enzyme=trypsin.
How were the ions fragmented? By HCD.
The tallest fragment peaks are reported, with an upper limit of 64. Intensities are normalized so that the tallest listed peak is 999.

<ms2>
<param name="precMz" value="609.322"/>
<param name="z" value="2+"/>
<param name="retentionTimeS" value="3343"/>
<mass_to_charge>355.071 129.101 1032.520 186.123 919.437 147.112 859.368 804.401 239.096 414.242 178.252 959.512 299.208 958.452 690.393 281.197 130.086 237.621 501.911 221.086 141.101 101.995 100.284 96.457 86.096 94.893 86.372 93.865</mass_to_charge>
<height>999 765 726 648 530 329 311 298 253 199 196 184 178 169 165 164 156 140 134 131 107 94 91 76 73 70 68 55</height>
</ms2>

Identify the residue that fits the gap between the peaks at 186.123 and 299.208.
The step is 113.085; leucine or isoleucine (L/I) has residue mass 113.084 and matches it.

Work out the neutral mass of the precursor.
1216.629 Da, the result of (m/z minus 1.00728) times 2.

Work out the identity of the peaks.
129.101 -> y1-H2O+ | 1032.520 -> y9+ | 186.123 -> b2+ | 919.437 -> y8+ | 147.112 -> y1+ | 859.368 -> b8+ | 804.401 -> y7+ | 414.242 -> b4+ | 299.208 -> b3+ | 958.452 -> b9+ | 281.197 -> b3-H2O+ | 130.086 -> y1-NH3+ | 86.096 -> imm(L/I)

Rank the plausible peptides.
GKLDNTDDVIK - confident, 99%

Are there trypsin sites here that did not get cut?
1 altogether: after K2.